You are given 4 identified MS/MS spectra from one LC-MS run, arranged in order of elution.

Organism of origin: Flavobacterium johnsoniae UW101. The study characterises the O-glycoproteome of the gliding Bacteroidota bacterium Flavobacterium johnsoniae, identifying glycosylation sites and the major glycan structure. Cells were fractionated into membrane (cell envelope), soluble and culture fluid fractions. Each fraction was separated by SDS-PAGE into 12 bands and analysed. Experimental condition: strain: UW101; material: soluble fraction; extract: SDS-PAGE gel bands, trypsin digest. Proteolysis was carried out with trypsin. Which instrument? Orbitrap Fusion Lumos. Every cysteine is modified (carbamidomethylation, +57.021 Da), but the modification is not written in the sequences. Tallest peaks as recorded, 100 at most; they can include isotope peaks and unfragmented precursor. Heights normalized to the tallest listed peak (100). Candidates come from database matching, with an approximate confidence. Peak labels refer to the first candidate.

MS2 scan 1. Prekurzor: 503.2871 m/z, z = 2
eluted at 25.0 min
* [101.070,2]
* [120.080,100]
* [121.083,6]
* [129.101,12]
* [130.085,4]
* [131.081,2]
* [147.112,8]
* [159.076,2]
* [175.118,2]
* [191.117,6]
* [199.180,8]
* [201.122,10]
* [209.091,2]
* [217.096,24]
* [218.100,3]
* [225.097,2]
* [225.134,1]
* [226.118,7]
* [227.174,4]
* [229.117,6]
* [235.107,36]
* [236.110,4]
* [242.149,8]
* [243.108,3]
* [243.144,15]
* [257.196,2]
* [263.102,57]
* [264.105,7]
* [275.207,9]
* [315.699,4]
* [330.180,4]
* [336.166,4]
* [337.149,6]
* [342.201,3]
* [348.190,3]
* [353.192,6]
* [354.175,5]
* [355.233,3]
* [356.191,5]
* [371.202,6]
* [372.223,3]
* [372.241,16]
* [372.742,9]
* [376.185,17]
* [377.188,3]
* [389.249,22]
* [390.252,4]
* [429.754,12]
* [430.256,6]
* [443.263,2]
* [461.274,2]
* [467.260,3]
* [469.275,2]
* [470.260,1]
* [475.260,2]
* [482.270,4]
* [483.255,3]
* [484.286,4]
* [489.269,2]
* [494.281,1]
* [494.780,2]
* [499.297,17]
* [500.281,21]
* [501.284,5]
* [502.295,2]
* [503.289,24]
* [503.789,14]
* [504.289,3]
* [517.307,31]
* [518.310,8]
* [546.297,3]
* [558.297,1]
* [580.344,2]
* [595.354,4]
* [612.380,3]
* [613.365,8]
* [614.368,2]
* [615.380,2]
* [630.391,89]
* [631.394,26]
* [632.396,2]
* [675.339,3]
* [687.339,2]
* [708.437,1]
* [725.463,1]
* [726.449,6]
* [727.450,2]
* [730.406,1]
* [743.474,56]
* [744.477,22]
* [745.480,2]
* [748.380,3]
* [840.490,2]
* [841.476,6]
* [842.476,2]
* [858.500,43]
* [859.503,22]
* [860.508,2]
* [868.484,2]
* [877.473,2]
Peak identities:
ion	m/z
imm Q	101.070
imm F	120.080
imm F+i	121.083
y1-18	129.101
y1-17	130.085
y1	147.112
int. IL-28	199.180
int. DI-28	201.122
int. IL	227.174
int. DI	229.117
a2	235.107
a2+i	236.110
int. LQ	242.149
int. QN	243.108
int. NK	243.144
y2-18	257.196
b2	263.102
b2+i	264.105
y2	275.207
y5^2	315.699
int. DIL	342.201
a3	348.190
int. ILQ	355.233
int. LQN	356.191
int. QNK	371.202
y3-17	372.223
y6^2	372.241
y6^2+i	372.742
b3	376.185
b3+i	377.188
y3	389.249
y3+i	390.252
y7^2	429.754
y7^2+i	430.256
a4	461.274
int. ILQN	469.275
int. DILQ	470.260
int. LQNK	484.286
b4	489.269
p-18^2	494.281
y4-18	499.297
y4-17	500.281
y4-17+i	501.284
p^2	503.289
p^2+i	503.789
p^2+2i	504.289
y4	517.307
y4+i	518.310
y5-17	613.365
y5-17+i	614.368
y5	630.391
y5+i	631.394
y5+2i	632.396
y6-17	726.449
y6-17+i	727.450
y6	743.474
y6+i	744.477
y6+2i	745.480
y7-18	840.490
y7-17	841.476
y7-17+i	842.476
y7	858.500
y7+i	859.503
y7+2i	860.508
ID: FDILQNKK 0.99
Formula: C46H76N12O13; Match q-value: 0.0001; Organism: Flavobacterium johnsoniae; Precursor neutral mass: 1004.560 Da; Order not fixed by the main ion series: none

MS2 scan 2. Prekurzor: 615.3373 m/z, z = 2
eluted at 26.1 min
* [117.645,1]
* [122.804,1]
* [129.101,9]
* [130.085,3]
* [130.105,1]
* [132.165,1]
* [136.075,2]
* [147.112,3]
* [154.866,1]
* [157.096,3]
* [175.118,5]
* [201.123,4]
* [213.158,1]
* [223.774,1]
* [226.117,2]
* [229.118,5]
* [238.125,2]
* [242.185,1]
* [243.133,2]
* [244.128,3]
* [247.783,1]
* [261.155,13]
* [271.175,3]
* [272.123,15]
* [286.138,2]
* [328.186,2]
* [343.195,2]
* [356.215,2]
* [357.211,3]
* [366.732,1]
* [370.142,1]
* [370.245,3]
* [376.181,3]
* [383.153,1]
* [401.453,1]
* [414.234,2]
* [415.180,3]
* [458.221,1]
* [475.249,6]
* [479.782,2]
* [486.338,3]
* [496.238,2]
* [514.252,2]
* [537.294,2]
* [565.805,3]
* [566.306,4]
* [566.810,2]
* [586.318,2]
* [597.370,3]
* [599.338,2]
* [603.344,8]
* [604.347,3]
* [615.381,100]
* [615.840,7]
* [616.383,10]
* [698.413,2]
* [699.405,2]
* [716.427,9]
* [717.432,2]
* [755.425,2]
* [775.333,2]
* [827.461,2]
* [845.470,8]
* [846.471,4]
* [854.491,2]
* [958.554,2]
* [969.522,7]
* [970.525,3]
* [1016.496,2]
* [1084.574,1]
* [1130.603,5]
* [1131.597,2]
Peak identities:
ion	m/z
a2	129.101
y1-17	130.085
a2+i	130.105
y1	147.112
b2	157.096
int. DL-28	201.123
int. DL	229.118
int. IK	242.185
int. LE	243.133
a3	244.128
y2	261.155
b3	272.123
int. GDL	286.138
int. KVD	343.195
int. LEI	356.215
y3	376.181
y7-18^2	414.234
int. GDLE	415.180
y4-17	458.221
y4	475.249
y8^2	479.782
b5-18	496.238
b5	514.252
y9^2	537.294
y10^2	565.805
y10^2+i	566.306
y10^2+2i	566.810
y5-17	586.318
y5	603.344
y5+i	604.347
y6-18	698.413
y6-17	699.405
y6	716.427
y6+i	717.432
b7	755.425
y7-18	827.461
y7	845.470
y7+i	846.471
b8	854.491
y8	958.554
b9	969.522
b9+i	970.525
y10	1130.603
y10+i	1131.597
ID: VGDLEIKVDNK 0.99
Formula: C53H92N14O19; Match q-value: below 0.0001; Organism: Flavobacterium johnsoniae; Precursor neutral mass: 1228.660 Da; Order not fixed by the main ion series: none

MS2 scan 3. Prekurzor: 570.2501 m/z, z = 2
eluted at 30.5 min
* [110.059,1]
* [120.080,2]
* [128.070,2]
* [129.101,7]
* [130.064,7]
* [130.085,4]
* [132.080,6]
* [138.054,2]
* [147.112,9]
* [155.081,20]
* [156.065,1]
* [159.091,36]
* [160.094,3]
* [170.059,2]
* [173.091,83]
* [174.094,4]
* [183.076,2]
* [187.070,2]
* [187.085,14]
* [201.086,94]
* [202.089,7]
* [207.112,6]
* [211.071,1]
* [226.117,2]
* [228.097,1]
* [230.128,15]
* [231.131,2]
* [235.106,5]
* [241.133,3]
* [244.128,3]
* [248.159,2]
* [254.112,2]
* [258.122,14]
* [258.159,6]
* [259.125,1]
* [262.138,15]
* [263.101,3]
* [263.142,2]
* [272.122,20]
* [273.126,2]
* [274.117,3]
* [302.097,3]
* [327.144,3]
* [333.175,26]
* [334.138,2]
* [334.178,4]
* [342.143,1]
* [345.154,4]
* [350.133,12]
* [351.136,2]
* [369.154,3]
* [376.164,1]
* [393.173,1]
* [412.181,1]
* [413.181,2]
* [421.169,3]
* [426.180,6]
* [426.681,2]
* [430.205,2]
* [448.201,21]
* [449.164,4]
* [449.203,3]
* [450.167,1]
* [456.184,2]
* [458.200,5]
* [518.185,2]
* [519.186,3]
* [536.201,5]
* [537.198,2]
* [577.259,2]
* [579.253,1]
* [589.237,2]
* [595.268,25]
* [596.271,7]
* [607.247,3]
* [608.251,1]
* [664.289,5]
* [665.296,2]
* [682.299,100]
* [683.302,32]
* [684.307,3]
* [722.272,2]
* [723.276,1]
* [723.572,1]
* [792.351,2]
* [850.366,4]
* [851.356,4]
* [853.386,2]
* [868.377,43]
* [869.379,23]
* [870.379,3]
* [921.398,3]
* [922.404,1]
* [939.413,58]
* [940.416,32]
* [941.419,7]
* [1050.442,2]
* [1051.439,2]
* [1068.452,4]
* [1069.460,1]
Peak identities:
ion	m/z
imm F	120.080
y1-18	129.101
y1-17	130.085
y1	147.112
imm W	159.091
imm W+i	160.094
a2	173.091
a2+i	174.094
b2-18	183.076
int. DA	187.070
b2	201.086
b2+i	202.089
int. SF-28	207.112
int. AW-28	230.128
int. AW-28+i	231.131
int. SF	235.106
a3	244.128
b3-18	254.112
int. AW	258.122
int. AW+i	259.125
y2	262.138
int. FD	263.101
y2+i	263.142
b3	272.122
b3+i	273.126
int. WS	274.117
int. DAD	302.097
int. AWS-18	327.144
y3	333.175
int. FDA	334.138
y3+i	334.178
int. AWS	345.154
int. SFD	350.133
int. SFD+i	351.136
int. SFDA	421.169
y7-17^2	426.180
y7-17^2+i	426.681
a4	430.205
y4	448.201
int. FDAD	449.164
y4+i	449.203
int. FDAD+i	450.167
b4	458.200
y5-18	577.259
y5	595.268
y5+i	596.271
y6-18	664.289
y6-18+i	665.296
y6	682.299
y6+i	683.302
y6+2i	684.307
y7-18	850.366
y7-17	851.356
y7	868.377
y7+i	869.379
y7+2i	870.379
y8-18	921.398
y8-18+i	922.404
y8	939.413
y8+i	940.416
y8+2i	941.419
y9-18	1050.442
y9-17	1051.439
y9	1068.452
y9+i	1069.460
ID: AEAWSFDADK 0.99
Formula: C51H70N12O18; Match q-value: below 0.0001; Organism: Flavobacterium johnsoniae; Precursor neutral mass: 1138.486 Da; Order not fixed by the main ion series: none

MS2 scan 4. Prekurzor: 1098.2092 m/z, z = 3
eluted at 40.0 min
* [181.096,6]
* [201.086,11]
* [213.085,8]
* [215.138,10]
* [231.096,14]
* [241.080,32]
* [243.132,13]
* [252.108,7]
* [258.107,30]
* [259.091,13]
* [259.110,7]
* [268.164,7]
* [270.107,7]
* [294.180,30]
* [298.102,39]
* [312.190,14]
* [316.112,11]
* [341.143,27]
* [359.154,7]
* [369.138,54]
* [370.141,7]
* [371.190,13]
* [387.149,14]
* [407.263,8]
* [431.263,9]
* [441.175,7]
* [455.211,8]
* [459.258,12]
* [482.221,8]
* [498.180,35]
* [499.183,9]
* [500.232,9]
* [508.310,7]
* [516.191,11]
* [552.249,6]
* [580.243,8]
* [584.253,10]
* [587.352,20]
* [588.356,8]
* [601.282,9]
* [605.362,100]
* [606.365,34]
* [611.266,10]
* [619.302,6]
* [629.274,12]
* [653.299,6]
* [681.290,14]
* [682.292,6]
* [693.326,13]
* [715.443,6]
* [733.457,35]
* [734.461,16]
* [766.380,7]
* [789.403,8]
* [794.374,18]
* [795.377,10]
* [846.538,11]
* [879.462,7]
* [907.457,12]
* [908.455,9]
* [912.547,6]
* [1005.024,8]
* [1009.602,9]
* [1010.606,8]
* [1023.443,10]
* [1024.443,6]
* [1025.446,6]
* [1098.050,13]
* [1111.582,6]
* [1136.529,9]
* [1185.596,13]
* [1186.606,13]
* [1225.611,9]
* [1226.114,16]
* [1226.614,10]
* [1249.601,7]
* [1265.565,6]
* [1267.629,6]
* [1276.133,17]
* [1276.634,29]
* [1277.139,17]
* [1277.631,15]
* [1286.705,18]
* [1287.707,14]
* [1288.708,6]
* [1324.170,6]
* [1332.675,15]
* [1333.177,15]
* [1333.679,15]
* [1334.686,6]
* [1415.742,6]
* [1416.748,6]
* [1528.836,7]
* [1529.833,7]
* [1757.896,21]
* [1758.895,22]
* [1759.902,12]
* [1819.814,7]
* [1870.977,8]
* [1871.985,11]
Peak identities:
ion	m/z
int. AE	201.086
int. LT	215.138
a2	231.096
b2-18	241.080
int. EL	243.132
int. NH	252.108
int. EGA	258.107
b2	259.091
int. EGA+i	259.110
y2	294.180
b3-18	298.102
int. PTL	312.190
b3	316.112
a4	359.154
b4-18	369.138
b4-18+i	370.141
int. GAEL	371.190
b4	387.149
y3	407.263
int. GGYY	441.175
int. PTLF	459.258
b5-18	498.180
b5-18+i	499.183
y4	508.310
b5	516.191
y5-18	587.352
y5-18+i	588.356
a6	601.282
y5	605.362
y5+i	606.365
b6-18	611.266
b6	629.274
y6-18	715.443
y6	733.457
y6+i	734.461
y7	846.538
y16^2	879.462
y8	1009.602
y8+i	1010.606
y23^2	1225.611
y23^2+i	1226.114
y23^2+2i	1226.614
y24-17^2	1267.629
y24^2	1276.133
y24^2+i	1276.634
y24^2+2i	1277.139
y24^2+3i	1277.631
y11	1286.705
y11+i	1287.707
y11+2i	1288.708
y25-17^2	1324.170
y25^2	1332.675
y25^2+i	1333.177
y25^2+2i	1333.679
y12	1415.742
y12+i	1416.748
y13	1528.836
y13+i	1529.833
y16	1757.896
y16+i	1758.895
y16+2i	1759.902
y17	1870.977
y17+i	1871.985
ID: EEGAELLTGGDVNHLGGDLEGGYYIKPTLFK 0.99
Formula: C148H226N36O49; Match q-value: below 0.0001; Organism: Flavobacterium johnsoniae; Precursor neutral mass: 3291.606 Da; Order not fixed by the main ion series: G9-H14, G16-D18, G21-Y23, F30-K31
Likely co-fragmented peptide: GPLLLEVNSSPGLEGIEGATNK (2+), giving b3 268.164, y6 619.302, y8 789.403, y12 1185.596